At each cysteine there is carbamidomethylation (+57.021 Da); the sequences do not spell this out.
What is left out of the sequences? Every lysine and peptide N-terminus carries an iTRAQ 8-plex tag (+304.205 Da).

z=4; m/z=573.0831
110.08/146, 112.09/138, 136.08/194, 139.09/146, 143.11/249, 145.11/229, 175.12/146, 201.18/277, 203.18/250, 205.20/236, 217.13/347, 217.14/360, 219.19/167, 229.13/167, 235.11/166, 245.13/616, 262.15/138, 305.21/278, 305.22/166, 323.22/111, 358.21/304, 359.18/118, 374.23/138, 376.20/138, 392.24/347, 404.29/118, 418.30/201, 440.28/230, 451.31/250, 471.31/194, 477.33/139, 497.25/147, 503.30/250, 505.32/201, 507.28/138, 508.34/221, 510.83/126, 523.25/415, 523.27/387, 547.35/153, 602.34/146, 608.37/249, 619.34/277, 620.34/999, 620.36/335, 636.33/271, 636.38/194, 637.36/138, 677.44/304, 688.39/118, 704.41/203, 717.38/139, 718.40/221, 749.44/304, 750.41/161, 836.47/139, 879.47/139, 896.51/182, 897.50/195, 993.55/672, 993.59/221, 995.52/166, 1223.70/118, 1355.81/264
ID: SLDPFKPFIIFSNR
P(correct): 99%
Calculated monoisotopic mass: 2288.3142 Da
Share of listed intensity explained: 25%
Bonds covered: 9 of 13
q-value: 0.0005
Source protein: EGF-like domain-containing protein (LRP1, A0ABI7YCZ1)
Position in protein: 1263-1276
Taxon: Felis catus
Measured neutral mass: 2288.303 Da
Labelled peaks: imm R-NH3 at 112.09, y1 at 175.12, tag ion at 305.22, y3 at 376.20, b1 at 392.24, a2 at 477.33, b2 at 505.32, y4 at 523.27, b3-H2O at 602.34, b3 at 620.36, int. PFK at 677.44, y6 at 749.44, y7-NH3 at 879.47, y7 at 896.51, y8 at 993.55

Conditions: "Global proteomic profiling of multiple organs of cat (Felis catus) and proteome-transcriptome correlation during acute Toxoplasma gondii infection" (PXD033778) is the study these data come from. The sample is from Felis catus. Sample conditions: time: 7 days post-infection. Digestion: trypsin. Data were collected on TripleTOF 5600.